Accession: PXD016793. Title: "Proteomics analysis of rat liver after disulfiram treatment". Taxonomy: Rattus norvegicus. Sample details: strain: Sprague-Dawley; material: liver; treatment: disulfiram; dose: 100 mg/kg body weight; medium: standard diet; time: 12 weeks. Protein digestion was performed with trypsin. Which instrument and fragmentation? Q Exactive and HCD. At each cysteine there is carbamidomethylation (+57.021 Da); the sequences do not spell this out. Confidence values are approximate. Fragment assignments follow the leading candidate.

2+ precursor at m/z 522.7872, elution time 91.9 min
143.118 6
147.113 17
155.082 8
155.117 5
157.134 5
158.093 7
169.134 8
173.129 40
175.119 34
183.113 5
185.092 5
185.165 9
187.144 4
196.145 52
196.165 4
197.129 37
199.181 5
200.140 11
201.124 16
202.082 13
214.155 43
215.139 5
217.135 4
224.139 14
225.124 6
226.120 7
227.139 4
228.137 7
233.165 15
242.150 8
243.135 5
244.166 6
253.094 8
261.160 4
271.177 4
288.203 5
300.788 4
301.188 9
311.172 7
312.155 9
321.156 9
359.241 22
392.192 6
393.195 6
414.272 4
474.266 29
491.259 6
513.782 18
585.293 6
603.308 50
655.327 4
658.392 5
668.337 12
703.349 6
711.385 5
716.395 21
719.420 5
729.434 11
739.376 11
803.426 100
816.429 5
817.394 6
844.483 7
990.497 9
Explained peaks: 175.119 -> y1 +R; 288.203 -> y2 +L; 359.241 -> y3 +A; 474.266 -> y4 +D; 603.308 -> y5 +E; 716.395 -> y6 +L; 803.426 -> y7 +S; 242.150 -> b2 +QI; 158.093 -> y1-NH3; 271.177 -> y2-NH3; 224.139 -> b2-H2O; 225.124 -> b2-NH3; 311.172 -> b3-H2O; 312.155 -> b3-NH3; 214.155 -> a2; 301.188 -> a3; 513.782 -> prec-H2O^2+; 173.129 -> int(IS-CO); 183.113 -> int(IS-H2O); 201.124 -> int(IS); 215.139 -> int(LE-CO); 243.135 -> int(LE)
Sequence: QISLEDALR - 99%
Formula: C44H77N13O16
Monoisotopic mass: 1043.5611 Da
Mass error: -1.2 ppm
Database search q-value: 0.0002
Protein: Biliverdin reductase A (Blvra, P46844)
Protein positions: 55-63
Protein's organism: Rattus norvegicus
Precursor neutral mass: 1043.560 Da